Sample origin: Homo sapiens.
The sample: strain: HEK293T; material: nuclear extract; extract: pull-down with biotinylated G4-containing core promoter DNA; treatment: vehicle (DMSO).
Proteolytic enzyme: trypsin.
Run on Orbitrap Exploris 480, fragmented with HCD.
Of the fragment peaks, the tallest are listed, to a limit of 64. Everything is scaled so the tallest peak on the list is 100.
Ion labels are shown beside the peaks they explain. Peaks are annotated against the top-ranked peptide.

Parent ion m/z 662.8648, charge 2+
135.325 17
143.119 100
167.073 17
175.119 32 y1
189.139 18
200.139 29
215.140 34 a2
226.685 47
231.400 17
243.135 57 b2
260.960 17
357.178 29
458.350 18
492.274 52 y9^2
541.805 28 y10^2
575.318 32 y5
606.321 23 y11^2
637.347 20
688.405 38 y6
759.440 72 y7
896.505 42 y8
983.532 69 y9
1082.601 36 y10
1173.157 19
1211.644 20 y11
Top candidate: IEVSHALGLTER, 99%
Bond coverage: 8 of 11; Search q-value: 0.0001; Precursor neutral mass: 1323.715 Da; Order not fixed by the main ion series: G8-E11